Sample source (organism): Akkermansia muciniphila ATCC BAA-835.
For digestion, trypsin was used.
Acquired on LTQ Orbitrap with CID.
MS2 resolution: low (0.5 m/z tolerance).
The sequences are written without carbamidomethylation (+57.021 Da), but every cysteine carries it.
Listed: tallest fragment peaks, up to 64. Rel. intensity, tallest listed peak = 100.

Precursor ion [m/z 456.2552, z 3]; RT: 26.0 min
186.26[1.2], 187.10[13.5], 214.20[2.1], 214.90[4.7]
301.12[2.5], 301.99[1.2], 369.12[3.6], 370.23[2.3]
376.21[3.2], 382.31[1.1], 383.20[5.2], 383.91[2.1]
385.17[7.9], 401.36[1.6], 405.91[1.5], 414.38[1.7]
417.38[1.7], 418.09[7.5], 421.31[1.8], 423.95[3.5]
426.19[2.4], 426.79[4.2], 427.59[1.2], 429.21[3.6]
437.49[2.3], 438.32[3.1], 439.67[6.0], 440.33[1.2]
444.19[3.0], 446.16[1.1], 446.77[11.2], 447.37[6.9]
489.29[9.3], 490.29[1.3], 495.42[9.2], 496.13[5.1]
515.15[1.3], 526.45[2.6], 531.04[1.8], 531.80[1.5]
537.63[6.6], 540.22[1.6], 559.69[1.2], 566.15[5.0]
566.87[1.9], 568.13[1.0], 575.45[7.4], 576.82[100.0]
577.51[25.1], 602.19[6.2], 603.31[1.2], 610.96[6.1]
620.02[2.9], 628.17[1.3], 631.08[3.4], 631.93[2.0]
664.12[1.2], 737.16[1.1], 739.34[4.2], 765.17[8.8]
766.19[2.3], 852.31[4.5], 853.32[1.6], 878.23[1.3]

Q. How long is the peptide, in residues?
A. Its length is 12 residues.

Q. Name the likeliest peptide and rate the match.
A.
1. DVYHIHIISAAK (99%)

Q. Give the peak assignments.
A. 489.29 -> y5 | 602.19 -> y6 | 739.34 -> y7 | 852.31 -> y8 | 426.79 -> y8 2+ | 495.42 -> y9 2+ | 576.82 -> y10 2+ | 214.90 -> b2 | 765.17 -> b6 | 383.20 -> b6 2+ | 439.67 -> b7 2+ | 496.13 -> b8 2+ | 490.29 -> y5 isotope | 603.31 -> y6 isotope | 766.19 -> b6 isotope | 853.32 -> y8 isotope

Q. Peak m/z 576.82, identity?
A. At m/z 576.82: y10 2+, corresponding to the last 10 residues (YHIHIISAAK), charge 2+.

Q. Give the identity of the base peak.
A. m/z 576.82 is due to y10 2+, that is, the last 10 residues (YHIHIISAAK), charge 2+.

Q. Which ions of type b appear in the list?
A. b2, b6, b7 and b8.